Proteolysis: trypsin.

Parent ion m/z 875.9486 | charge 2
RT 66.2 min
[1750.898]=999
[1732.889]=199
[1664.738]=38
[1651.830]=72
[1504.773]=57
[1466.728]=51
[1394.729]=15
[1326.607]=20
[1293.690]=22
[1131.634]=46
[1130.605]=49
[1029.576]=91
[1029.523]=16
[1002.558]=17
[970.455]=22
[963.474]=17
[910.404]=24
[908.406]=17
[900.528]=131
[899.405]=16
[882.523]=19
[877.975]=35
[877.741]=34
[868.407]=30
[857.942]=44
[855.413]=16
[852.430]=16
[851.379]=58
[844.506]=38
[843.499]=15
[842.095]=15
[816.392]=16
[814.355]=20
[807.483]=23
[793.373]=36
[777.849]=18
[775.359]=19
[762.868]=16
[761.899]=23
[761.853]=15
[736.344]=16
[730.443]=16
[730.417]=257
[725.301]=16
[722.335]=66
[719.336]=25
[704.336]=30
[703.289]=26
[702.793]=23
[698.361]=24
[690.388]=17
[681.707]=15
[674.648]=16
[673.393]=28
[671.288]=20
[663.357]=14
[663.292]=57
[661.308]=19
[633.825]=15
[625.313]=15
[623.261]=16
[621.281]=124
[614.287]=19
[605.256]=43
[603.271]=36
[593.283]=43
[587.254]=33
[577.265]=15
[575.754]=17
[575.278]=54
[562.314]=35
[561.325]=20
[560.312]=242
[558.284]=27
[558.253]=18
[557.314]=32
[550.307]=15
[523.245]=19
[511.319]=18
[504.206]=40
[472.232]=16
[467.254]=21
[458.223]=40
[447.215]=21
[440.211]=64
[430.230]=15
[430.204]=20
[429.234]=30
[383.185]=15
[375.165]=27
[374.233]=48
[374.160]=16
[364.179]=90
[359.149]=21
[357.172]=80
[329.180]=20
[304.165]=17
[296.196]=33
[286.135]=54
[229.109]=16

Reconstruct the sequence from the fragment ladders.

The precursor ion (m/z 875.9486, charge 2+) has a neutral mass of 1749.883 Da.

The y-ion series, read from the C-terminus, with a start of 19.018 (water plus a proton):
y? 374.233: +355.215 = a gap that this step does not resolve
y? 560.312: +186.079 = W
y? 673.393: +113.081 = L/I
y? 730.417: +57.024 = G
y? 843.499: +113.082 = L/I
y? 900.528: +57.029 = G
y? 1029.576: +129.048 = E
y? 1130.605: +101.029 = T
y? 1394.729: +264.124 = a gap that fits T + Y (order open)
y? 1651.830: +257.101 = a gap that fits A + W, or C(+57.02) + P, or E + Q (order open)
Step from the last y ion to MH+: 99.06 = V

From a start of one proton (1.007), the b ions read from the N-terminal end:
b? 286.135: +285.128 = a gap that fits E + R (order open)
b? 357.172: +71.037 = A
b? 458.223: +101.051 = T
b? 621.281: +163.058 = Y
b? 722.335: +101.054 = T
b? 851.379: +129.044 = E
b? 908.406: +57.027 = G

Between the cleavages of b 286.135 and y 1651.830, by the precursor mass: 186.07 = a gap that fits W, or A + D, or E + G (order open)

Reading, N- to C-terminus: V{186.07}ATYTEGLGLW{355.215} (unresolved stretches are given as masses). I and L are not distinguished.

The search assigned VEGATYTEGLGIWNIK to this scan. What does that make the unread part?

186.07 = EG (calculated 186.064)
355.215 = NIK (calculated 355.222)
Whole peptide: calculated 1749.894 Da, measured 1749.883.

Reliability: 0.99
Fragment annotation: 374.233 -> y3, 560.312 -> y4, 673.393 -> y5, 730.417 -> y6, 843.499 -> y7, 900.528 -> y8, 1029.576 -> y9, 1130.605 -> y10, 1293.690 -> y11, 1394.729 -> y12, 761.899 -> y14^2, 1651.830 -> y15, 286.135 -> b3, 357.172 -> b4, 458.223 -> b5, 621.281 -> b6, 722.335 -> b7, 851.379 -> b8, 908.406 -> b9, 1504.773 -> y14-H2O, 440.211 -> b5-H2O, 603.271 -> b6-H2O, 704.336 -> b7-H2O, 329.180 -> a4, 430.230 -> a5, 1750.898 -> parent